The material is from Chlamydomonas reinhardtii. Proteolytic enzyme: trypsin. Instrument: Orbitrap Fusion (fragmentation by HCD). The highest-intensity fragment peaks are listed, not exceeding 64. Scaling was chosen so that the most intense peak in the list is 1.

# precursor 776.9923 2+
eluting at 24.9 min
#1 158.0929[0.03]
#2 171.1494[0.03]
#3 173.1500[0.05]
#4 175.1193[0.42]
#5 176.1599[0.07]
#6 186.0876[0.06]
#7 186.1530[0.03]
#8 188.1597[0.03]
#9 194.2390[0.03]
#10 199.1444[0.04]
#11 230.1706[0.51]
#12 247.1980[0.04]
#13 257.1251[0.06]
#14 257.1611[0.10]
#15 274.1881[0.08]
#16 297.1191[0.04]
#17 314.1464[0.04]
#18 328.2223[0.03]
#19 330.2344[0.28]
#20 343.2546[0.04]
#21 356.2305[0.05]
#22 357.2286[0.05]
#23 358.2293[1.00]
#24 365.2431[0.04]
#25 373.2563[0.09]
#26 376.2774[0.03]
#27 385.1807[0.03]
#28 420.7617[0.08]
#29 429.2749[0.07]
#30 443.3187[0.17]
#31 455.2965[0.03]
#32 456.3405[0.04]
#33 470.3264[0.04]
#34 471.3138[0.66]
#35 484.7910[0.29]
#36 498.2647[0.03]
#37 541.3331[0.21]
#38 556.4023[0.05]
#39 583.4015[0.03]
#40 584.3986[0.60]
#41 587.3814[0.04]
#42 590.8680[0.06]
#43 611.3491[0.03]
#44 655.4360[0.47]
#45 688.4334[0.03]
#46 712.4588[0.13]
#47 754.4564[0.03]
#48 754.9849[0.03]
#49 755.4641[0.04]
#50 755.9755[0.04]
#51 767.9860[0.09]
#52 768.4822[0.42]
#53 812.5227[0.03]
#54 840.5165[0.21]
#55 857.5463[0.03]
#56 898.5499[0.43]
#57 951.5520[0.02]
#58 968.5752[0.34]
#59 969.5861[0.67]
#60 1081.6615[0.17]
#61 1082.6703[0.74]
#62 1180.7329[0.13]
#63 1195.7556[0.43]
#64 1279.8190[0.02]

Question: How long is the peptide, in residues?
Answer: Residue count: 12.

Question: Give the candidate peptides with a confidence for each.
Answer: (tmt)-QILAGQQIVVVR, 0.99

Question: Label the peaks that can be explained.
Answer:
y1-NH3	158.0929
internal-VV-CO	171.1494
y1	175.1193
internal-GQ	186.0876
internal-VV	199.1444
tag ion	230.1706
internal-QQ	257.1251
y2-NH3	257.1611
y2	274.1881
internal-GQQ	314.1464
a1	330.2344
y3-NH3	356.2305
b1	358.2293
y3	373.2563
a2	443.3187
y4-NH3	455.2965
b2	471.3138
a3	556.4023
b3	584.3986
b4	655.4360
b5	712.4588
parent-H2O++	767.9860
parent-NH3++	768.4822
a6	812.5227
b6	840.5165
y8	898.5499
b7-NH3	951.5520
b7	968.5752
y9	969.5861
b8	1081.6615
y10	1082.6703
b9	1180.7329
y11	1195.7556

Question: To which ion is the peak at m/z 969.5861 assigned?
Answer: The m/z 969.5861 peak is y9, meaning the last 9 residues (AGQQIVVVR), charge 1+.

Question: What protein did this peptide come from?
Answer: 60S ribosomal protein L13a (CHLRE_12g532550v5, A0A2K3D4X3), residues 12 to 23.

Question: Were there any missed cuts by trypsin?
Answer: No, none.

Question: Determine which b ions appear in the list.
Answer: b1, b2, b3, b4, b5, b6, b7, b8 and b9.